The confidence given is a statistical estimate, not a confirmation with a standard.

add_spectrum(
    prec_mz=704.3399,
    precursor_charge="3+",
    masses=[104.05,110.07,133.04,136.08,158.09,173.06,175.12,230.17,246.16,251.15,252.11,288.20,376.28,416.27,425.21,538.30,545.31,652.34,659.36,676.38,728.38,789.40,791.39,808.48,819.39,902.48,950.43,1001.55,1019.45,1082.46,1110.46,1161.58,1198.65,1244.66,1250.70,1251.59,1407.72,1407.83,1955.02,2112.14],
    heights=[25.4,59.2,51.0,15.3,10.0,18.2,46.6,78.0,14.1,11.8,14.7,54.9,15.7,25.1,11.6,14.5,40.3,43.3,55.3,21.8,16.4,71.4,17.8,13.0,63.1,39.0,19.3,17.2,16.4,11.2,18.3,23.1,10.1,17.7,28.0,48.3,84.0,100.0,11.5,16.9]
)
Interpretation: [+229.1629]-SVENC[+57.0215]MC[+57.0215]VLHNLSYR
Chance of being right: 0.99
Competing matches: none close
PTMs: a TMT 6/10/11-plex tag on the N-terminus, carbamidomethylation on C5 and carbamidomethylation on C7
Chemical formula: C85[13C]4H144N25[15N]O27S3
Calculated mass: 2109.9961 Da
Bond coverage: 12 of 14
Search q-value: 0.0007
Protein: Plakophilin-1 (PKP1, Q13835)
Position in protein: 471-485
Species: Homo sapiens
Measured neutral mass: 2109.998 Da
Residues whose order the peaks leave open: S1-V2, S13-Y14
Ions assigned: 230.17: cleaved tag, 789.40: y6, 819.39: b5, 110.07: imm. H, 659.36: b4, 133.04: imm. C(cam), 175.12: y1, 652.34: y5, 545.31: b3, 902.48: y7, 104.05: imm. M, 416.27: b2, 1161.58: y9, 950.43: b6, 1110.46: b7, 791.39: a5, 1001.55: y8, 136.08: imm. Y, 252.11: internal HN, 538.30: y4, 251.15: internal LH, 425.21: y3, 1082.46: a7, 158.09: y1-NH3

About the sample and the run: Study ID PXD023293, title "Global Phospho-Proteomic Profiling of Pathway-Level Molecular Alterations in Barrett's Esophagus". Source organism: Homo sapiens. Experimental condition: material: esophageal biopsy; multiplexed: Barrett's esophagus, paired adjacent normal and non-Barrett's control biopsies. The protein sample was treated with trypsin for digestion. Spectrometer: Q Exactive HF-X. Where isotope peaks gave a fragment's charge, it was converted to its singly charged m/z.